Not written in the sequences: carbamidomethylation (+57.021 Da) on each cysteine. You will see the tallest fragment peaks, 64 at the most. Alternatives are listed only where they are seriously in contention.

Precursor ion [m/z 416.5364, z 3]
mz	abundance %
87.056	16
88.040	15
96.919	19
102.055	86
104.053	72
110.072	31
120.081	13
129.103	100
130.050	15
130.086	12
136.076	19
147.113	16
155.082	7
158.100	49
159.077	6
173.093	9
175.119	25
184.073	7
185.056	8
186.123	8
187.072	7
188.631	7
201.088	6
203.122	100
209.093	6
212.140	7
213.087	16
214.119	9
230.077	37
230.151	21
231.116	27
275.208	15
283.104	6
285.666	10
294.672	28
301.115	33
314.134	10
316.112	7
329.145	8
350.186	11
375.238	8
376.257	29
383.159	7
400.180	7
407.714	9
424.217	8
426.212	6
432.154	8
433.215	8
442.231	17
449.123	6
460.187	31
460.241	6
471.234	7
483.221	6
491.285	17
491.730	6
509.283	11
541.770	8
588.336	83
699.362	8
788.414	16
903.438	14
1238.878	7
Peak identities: 87.06 Imm-N, 88.04 Imm-D, 102.06 Imm-E, 104.05 Imm-M, 129.10 y1-H2O, 130.09 y1-NH3, 147.11 y1, 159.08 internal-DA-CO, 173.09 internal-AE-CO, 186.12 internal-VN-CO, 187.07 internal-DA, 188.63 y3++, 201.09 internal-AE, 203.12 a2, 212.14 internal-TK-H2O, 213.09 internal-PD, 214.12 internal-VN, 230.08 internal-ND, 230.15 internal-TK, 231.12 b2, 275.21 y2, 285.67 y5-H2O++, 294.67 y5++, 301.12 internal-NDA, 314.13 internal-PDT, 316.11 internal-DAE, 329.15 internal-VND, 350.19 y6-H2O++, 376.26 y3, 400.18 internal-VNDA, 442.23 internal-PDTK, 460.19 b4, 491.29 y4, 588.34 y5, 699.36 y6-H2O, 788.41 y7, 903.44 y8
Assignment: MVNDAEPDTKK (confidence 99%)
PTMs: none | Formula: C51H86N14O20S | Monoisotopic mass: 1246.5864 Da | Error: +0.8 ppm | Explained intensity: 74% | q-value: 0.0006 | Taxon: Homo sapiens | Observed mass: 1246.587 Da | Order not shown by the fragments: M1-V2, A5-E6

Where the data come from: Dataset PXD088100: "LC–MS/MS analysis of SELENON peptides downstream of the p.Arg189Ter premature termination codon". The sample was taken from Homo sapiens. Sample details: strain: HEK293; material: cultured cells; genotype: expressing wild-type SELENON (FLAG-tagged); treatment: sodium selenite; dose: 1 µM; extract: FLAG immunoprecipitation, gel-separated. Proteolytic enzyme: trypsin. The instrument in this experiment was Q Exactive; ions were fragmented by HCD.